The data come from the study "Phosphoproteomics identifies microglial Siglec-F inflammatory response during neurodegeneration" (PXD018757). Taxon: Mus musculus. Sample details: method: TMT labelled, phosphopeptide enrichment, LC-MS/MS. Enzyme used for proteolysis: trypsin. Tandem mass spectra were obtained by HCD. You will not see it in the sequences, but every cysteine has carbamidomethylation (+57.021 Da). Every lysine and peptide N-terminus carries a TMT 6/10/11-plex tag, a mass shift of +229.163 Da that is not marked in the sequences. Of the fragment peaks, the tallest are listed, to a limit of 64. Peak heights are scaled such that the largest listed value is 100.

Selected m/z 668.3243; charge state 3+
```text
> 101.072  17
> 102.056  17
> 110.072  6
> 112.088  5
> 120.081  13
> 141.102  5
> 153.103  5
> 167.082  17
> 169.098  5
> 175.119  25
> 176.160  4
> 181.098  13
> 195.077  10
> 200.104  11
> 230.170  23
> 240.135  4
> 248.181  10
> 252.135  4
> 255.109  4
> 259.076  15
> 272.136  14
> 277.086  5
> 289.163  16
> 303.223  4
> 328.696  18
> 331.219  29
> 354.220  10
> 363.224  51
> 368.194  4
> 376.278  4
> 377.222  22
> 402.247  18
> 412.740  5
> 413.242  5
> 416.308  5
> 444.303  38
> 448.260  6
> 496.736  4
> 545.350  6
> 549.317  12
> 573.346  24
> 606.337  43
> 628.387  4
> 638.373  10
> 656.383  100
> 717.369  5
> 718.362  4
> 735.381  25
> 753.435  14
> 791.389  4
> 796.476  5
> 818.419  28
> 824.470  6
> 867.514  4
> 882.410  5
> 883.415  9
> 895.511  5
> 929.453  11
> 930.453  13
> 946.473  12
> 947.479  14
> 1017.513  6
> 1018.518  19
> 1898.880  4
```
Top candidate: TLET(ph)PAAQM(ox)EGFLNR
How sure: 99%
Other contenders: none
Molecular formula: C80[13C]4H137N21[15N]O30PS; Calculated mass: 2001.9434 Da; Error: +3.8 ppm; Matched intensity: 68%; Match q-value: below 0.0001; Source protein: Spectrin beta chain, non-erythrocytic 1 (Sptbn1, Q62261); Position in protein: 2191-2205; Order not shown by the fragments: T4-Q8
Peak annotations: 175.12 is y1 | 289.16 is y2 | 402.25 is y3 | 549.32 is y4 | 606.34 is y5 | 735.38 is y6 | 368.19 is y6++ | 882.41 is y7 | 331.22 is b1 | 444.30 is b2 | 573.35 is b3 | 272.14 is y2-NH3 | 717.37 is y6-H2O | 818.42 is y7-CH4SO | 946.47 is y8-CH4SO | 496.74 is y8-H2O++ | 1017.51 is y9-CH4SO | 656.38 is b4-H3PO4 | 753.44 is b5-H3PO4 | 824.47 is b6-H3PO4 | 895.51 is b7-H3PO4 | 303.22 is a1 | 416.31 is a2 | 545.35 is a3 | 141.10 is int PA-CO | 169.10 is int PA | 200.10 is int AQ | 240.14 is int PAA | 259.08 is int M(ox)E-H2O | 277.09 is int M(ox)E | 101.07 is imm. Q | 102.06 is imm. E | 112.09 is imm. R-NH3 | 120.08 is imm. F | 230.17 is cleaved tag | 947.48 is y8-CH4SO isotope